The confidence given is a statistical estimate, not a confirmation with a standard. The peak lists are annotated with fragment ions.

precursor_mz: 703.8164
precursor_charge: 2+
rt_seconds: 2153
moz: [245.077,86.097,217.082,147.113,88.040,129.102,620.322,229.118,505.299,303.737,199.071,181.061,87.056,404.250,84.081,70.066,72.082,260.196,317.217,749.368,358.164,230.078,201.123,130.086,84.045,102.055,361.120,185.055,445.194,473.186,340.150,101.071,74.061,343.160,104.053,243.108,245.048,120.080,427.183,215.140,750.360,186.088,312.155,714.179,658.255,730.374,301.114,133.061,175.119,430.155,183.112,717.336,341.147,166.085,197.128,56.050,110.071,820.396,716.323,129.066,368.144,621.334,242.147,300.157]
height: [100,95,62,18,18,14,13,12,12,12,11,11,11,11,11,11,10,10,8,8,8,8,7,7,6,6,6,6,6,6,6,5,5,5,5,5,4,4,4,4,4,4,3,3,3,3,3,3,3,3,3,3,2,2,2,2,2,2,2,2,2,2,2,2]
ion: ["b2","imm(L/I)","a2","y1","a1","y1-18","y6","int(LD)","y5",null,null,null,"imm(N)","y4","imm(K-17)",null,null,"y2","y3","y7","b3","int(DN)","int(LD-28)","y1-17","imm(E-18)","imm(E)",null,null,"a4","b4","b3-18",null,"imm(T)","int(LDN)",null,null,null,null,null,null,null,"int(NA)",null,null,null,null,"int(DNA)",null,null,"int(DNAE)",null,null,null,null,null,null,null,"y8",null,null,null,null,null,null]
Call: DELDNAEDTSGIK (0.99)
Mods: none
Calculated monoisotopic mass: 1405.6209 Da
Error: -1.9 ppm
Matched intensity: 77%
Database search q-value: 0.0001
From protein: RNA polymerase sigma factor SigA (sigA, A0A3F3GWJ7)
Order not shown by the fragments: D1-E2

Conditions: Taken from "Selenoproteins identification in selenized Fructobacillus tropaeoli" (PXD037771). Sample organism: Fructobacillus tropaeoli. The sample: strain: CRL 2034; material: cell-free extract; medium: MRSf; time: 24 h growth; extract: size-exclusion chromatography selenium peak fraction, trypsin digest. Digest: trypsin. Which instrument and fragmentation? Q Exactive HF and HCD.